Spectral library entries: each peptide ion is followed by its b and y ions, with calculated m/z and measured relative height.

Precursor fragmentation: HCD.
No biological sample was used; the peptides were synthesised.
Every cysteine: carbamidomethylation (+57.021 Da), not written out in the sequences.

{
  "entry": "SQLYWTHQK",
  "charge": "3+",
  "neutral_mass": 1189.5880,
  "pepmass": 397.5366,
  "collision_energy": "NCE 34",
  "mz": [147.11, 206.62, 216.10, 275.17, 329.18, 350.18, 412.23, 431.71, 513.28, 699.36, 862.42],
  "ab": [0.74, 0.07, 0.76, 0.53, 0.08, 0.10, 0.95, 0.20, 1.00, 0.94, 0.28],
  "ann": ["y1", "y3^2+", "b2", "y2", "b3", "y5^2+", "y3", "y6^2+", "y4", "y5", "y6"]
}

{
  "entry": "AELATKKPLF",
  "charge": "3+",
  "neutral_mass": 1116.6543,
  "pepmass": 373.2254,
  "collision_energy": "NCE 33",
  "mz": [166.09, 201.09, 279.17, 314.17, 367.23, 376.22, 402.75, 459.29, 504.32, 632.41, 733.46, 804.50],
  "ab": [1.00, 0.57, 0.20, 0.12, 0.33, 0.81, 0.39, 0.23, 0.65, 0.26, 0.34, 0.32],
  "ann": ["y1", "b2", "y2", "b3", "y6^2+", "y3", "y7^2+", "y8^2+", "y4", "y5", "y6", "y7"]
}

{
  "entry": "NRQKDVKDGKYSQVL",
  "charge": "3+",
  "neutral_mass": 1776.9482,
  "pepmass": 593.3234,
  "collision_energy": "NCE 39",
  "mz": [132.10, 231.17, 271.15, 321.67, 371.20, 399.21, 435.25, 492.76, 527.30, 585.32, 642.33, 666.85, 710.37, 741.40, 774.40, 984.52],
  "ab": [0.18, 0.08, 0.08, 0.15, 0.06, 0.06, 0.14, 0.06, 0.14, 0.14, 1.00, 0.07, 0.07, 0.16, 0.14, 0.05],
  "ann": ["y1", "y2", "b2", "b5^2+", "b6^2+", "b3", "b7^2+", "b8^2+", "b4", "b10^2+", "b5", "b11^2+", "b12^2+", "b6", "b13^2+", "b8"]
}

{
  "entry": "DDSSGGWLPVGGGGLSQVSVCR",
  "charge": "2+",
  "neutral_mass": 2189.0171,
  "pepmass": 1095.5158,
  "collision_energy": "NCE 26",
  "mz": [175.12, 335.15, 434.22, 521.25, 620.32, 686.85, 705.25, 743.40, 748.38, 818.33, 835.41, 1005.51, 1014.45, 1062.54, 1119.56, 1176.58, 1275.65, 1372.70, 1485.78, 1671.86],
  "ab": [0.01, 0.05, 0.01, 0.07, 0.01, 0.11, 0.15, 0.08, 0.01, 0.22, 0.05, 0.02, 0.04, 0.01, 0.06, 0.19, 0.02, 1.00, 0.14, 0.01],
  "ann": ["y1", "y2", "y3", "y4", "y5", "y14^2+", "b7", "y15^2+", "y6", "b8", "y7", "y9", "b10", "y10", "y11", "y12", "y13", "y14", "y15", "y16"]
}

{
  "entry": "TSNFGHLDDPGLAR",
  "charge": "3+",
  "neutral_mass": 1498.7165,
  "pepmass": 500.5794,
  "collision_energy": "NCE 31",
  "mz": [175.12, 189.09, 246.16, 257.16, 359.24, 416.26, 497.26, 513.31, 525.77, 599.30, 628.34, 656.33, 699.84, 743.37, 1050.53],
  "ab": [0.21, 0.19, 0.04, 0.18, 0.04, 0.13, 0.17, 1.00, 0.18, 0.14, 0.09, 0.30, 0.26, 0.14, 0.04],
  "ann": ["y1", "b2", "y2", "y5^2+", "y3", "y4", "y9^2+", "y5", "y10^2+", "y11^2+", "y6", "y12^2+", "y13^2+", "y7", "y10"]
}

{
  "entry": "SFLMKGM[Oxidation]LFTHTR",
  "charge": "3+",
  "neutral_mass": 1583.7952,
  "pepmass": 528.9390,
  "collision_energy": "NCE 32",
  "mz": [175.12, 207.12, 235.11, 257.64, 276.17, 331.17, 348.19, 406.20, 413.23, 489.74, 514.27, 553.79, 619.31, 661.34, 664.35, 675.85, 749.39, 774.43, 811.38, 921.46, 924.47, 978.48, 1106.58],
  "ab": [0.31, 1.00, 0.32, 0.03, 0.06, 0.03, 0.07, 0.01, 0.11, 0.05, 0.30, 0.31, 0.28, 0.19, 0.01, 0.36, 0.03, 0.08, 0.05, 0.02, 0.03, 0.12, 0.03],
  "ann": ["y1", "y3^2+", "b2", "y4^2+", "y2", "y5^2+", "b3", "b7^2+", "y3", "y8^2+", "y4", "y9^2+", "y10^2+", "y5", "b6", "y11^2+", "y12^2+", "y6", "b7", "y7", "b8", "y8", "y9"]
}

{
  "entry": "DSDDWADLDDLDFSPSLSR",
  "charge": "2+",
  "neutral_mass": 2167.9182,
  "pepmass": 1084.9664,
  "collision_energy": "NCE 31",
  "mz": [175.12, 203.07, 262.15, 318.09, 433.12, 462.27, 559.32, 619.20, 646.35, 690.24, 793.42, 805.26, 908.45, 918.35, 1021.53, 1136.56, 1251.59, 1364.67, 1479.70, 1550.73],
  "ab": [0.16, 0.17, 0.21, 0.21, 0.50, 0.08, 1.00, 0.29, 0.67, 0.29, 0.57, 0.13, 0.47, 0.05, 0.35, 0.35, 0.58, 0.29, 0.38, 0.24],
  "ann": ["y1", "b2", "y2", "b3", "b4", "y4", "y5", "b5", "y6", "b6", "y7", "b7", "y8", "b8", "y9", "y10", "y11", "y12", "y13", "y14"]
}

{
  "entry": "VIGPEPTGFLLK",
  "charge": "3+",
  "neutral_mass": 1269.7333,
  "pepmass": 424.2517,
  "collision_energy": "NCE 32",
  "mz": [147.11, 187.14, 213.16, 260.20, 373.28, 520.35, 577.37, 678.42, 775.47],
  "ab": [1.00, 0.04, 0.48, 0.53, 0.32, 0.12, 0.32, 0.09, 0.11],
  "ann": ["y1", "y3^2+", "b2", "y2", "y3", "y4", "y5", "y6", "y7"]
}

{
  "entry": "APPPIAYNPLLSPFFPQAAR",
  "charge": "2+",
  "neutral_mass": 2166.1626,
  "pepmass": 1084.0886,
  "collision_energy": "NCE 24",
  "mz": [169.10, 175.12, 266.15, 363.20, 476.29, 542.30, 547.32, 689.37, 710.39, 824.43, 836.44, 933.49, 1000.04, 1020.53, 1034.57, 1048.57, 1133.61, 1147.65, 1234.68, 1246.69, 1343.75, 1457.79, 1620.85, 1625.87, 1691.89, 1902.03, 1999.08],
  "ab": [0.25, 0.04, 0.12, 0.03, 0.15, 0.23, 0.18, 0.03, 0.17, 0.26, 0.02, 0.28, 1.00, 0.26, 0.04, 0.36, 0.06, 0.13, 0.09, 0.04, 0.37, 0.14, 0.12, 0.02, 0.04, 0.05, 0.10],
  "ann": ["b2", "y1", "b3", "b4", "b5", "y5", "b6", "y6", "b7", "b8", "y7", "y8", "y18^2+", "y9", "b10", "y19^2+", "y10", "b11", "b12", "y11", "y12", "y13", "y14", "b15", "y15", "y17", "y18"]
}

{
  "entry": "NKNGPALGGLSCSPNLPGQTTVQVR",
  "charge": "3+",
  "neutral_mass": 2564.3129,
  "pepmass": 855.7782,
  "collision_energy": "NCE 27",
  "mz": [175.12, 243.15, 274.19, 402.25, 493.27, 501.31, 549.82, 582.30, 602.36, 655.36, 677.33, 695.38, 698.88, 703.41, 734.35, 752.40, 790.90, 831.47, 839.42, 888.49, 907.46, 922.51, 935.98, 985.54, 1009.54, 1076.56, 1098.63, 1146.57, 1169.57, 1212.67, 1256.61, 1309.72, 1467.70, 1580.78],
  "ab": [0.05, 0.02, 0.02, 0.04, 0.41, 0.03, 0.05, 0.03, 0.04, 0.07, 0.02, 0.06, 0.03, 0.07, 0.10, 0.03, 0.20, 0.03, 0.04, 0.09, 0.02, 0.04, 0.02, 1.00, 0.02, 0.02, 0.04, 0.02, 0.03, 0.03, 0.08, 0.07, 0.02, 0.07],
  "ann": ["y1", "b2", "y2", "y3", "y9^2+", "y4", "y10^2+", "b6", "y5", "y12^2+", "b14^2+", "b7", "y13^2+", "y6", "b15^2+", "b8", "b16^2+", "y7", "b17^2+", "y8", "y17^2+", "b10", "y18^2+", "y9", "b11", "y21^2+", "y10", "b23^2+", "b12", "y11", "b13", "y12", "b15", "b16"]
}

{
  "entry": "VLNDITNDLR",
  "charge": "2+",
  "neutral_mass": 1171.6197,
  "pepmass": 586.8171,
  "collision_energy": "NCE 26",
  "mz": [175.12, 213.16, 288.20, 327.20, 366.21, 403.23, 423.72, 442.23, 480.74, 517.27, 537.28, 555.31, 618.32, 656.36, 731.40, 846.43, 885.43, 960.47, 1073.56],
  "ab": [0.03, 0.44, 0.18, 0.09, 0.01, 0.03, 0.01, 0.19, 0.09, 0.11, 0.13, 0.06, 0.63, 0.01, 0.25, 0.29, 0.03, 1.00, 0.07],
  "ann": ["y1", "b2", "y2", "b3", "y6^2+", "y3", "y7^2+", "b4", "y8^2+", "y4", "y9^2+", "b5", "y5", "b6", "y6", "y7", "b8", "y8", "y9"]
}

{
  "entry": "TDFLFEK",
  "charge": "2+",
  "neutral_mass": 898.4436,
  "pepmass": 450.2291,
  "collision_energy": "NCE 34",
  "mz": [147.11, 217.08, 276.16, 364.15, 423.22, 536.31, 683.38, 798.40],
  "ab": [0.92, 0.69, 0.50, 0.16, 1.00, 0.56, 0.81, 0.29],
  "ann": ["y1", "b2", "y2", "b3", "y3", "y4", "y5", "y6"]
}